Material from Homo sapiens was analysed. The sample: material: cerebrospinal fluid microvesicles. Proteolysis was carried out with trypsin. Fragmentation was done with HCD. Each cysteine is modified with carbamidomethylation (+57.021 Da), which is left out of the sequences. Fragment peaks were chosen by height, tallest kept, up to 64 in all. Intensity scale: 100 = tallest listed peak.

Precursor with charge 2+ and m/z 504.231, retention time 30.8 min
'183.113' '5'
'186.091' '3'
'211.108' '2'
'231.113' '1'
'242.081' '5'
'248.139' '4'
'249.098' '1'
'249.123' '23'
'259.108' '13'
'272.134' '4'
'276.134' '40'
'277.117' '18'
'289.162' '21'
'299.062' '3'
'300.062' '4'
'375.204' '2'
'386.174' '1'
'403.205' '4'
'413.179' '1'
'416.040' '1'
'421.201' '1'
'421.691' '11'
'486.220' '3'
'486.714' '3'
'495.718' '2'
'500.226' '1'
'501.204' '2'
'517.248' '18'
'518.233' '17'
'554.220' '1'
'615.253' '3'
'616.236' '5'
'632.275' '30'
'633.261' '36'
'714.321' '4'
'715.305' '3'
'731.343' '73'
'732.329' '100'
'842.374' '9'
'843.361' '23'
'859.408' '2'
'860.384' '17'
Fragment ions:
- a2, 248.139
- b2-17, 259.108
- y2-17, 272.134
- b2, 276.134
- y2, 289.162
- b3, 375.204
- y3, 403.205
- y7-18^2, 421.691
- precursor-17^2, 495.718
- y4-18, 500.226
- y4-17, 501.204
- y4, 518.233
- y5-18, 615.253
- y5-17, 616.236
- y5, 633.261
- y6-18, 714.321
- y6-17, 715.305
- y6, 732.329
- y7-18, 842.374
- y7-17, 843.361
- y7, 860.384
Ranked matches: {"FQVDN(deam)NNR": "fairly confident, 85%", "FQVDNN(deam)NR": "doubtful, 15%"}
Same sequence; the site is what is uncertain.
Mods: deamidation on N5
Formula: C41H62N14O16
Monoisotopic mass: 1006.4468 Da
Cleavages seen: 6 of 7
From protein: Alpha-2-macroglobulin (A2M, P01023)
Protein positions: 1290-1297
Protein's organism: Homo sapiens
Observed mass: 1006.447 Da